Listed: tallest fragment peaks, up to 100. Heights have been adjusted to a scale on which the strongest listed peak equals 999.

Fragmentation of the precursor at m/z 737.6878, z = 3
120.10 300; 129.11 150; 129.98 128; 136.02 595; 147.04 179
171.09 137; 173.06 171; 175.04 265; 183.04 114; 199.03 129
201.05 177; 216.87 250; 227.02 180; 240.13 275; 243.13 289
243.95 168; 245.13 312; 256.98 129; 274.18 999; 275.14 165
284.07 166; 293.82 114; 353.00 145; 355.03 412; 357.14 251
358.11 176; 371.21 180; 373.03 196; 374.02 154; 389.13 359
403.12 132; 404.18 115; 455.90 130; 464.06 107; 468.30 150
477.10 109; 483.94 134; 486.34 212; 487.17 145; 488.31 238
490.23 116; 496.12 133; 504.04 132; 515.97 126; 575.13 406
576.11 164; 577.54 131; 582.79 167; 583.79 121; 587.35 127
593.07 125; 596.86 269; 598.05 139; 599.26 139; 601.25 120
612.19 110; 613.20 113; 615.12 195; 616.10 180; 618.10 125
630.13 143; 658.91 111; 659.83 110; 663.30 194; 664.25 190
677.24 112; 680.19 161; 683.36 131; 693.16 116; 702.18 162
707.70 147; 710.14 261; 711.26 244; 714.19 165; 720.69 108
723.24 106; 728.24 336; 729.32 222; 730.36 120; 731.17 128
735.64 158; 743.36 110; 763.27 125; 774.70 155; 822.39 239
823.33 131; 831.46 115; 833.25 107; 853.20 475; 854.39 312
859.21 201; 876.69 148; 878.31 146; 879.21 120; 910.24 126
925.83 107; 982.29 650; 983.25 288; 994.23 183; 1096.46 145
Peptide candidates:
1. EDQLEIMLGSLEDYSVDVR 99%
PTMs: none | Chemical formula: C94H151N23O36S | Share of listed intensity explained: 33% | Bonds covered: 11 of 18 | Protein match: Integrator complex subunit 4 (IntS4, Q9W3E1) | Protein's organism: Drosophila melanogaster | Precursor neutral mass: 2210.042 Da | Residues whose order the peaks leave open: E1-D2, L4-I6, L8-L11, D13-Y14
Annotated peaks:
imm Y: 136.02
y1: 175.04
b2-H2O: 227.02
b2: 245.13
y2: 274.18
b3-H2O: 355.03
b3: 373.03
y3: 389.13
y4: 488.31
y5: 575.13
y5 M+1: 576.11
b6: 728.24
y7: 853.20
y7 M+1: 854.39
b7: 859.21
y8: 982.29
y8 M+1: 983.25

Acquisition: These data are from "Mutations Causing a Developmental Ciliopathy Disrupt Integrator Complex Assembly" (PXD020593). The study's record names Drosophila melanogaster and Homo sapiens. Conditions of this sample: strain: S2. Enzymatic digestion was performed using trypsin. MS used: Orbitrap Fusion. Fragments were measured at unit resolution, so match them within 0.5 m/z.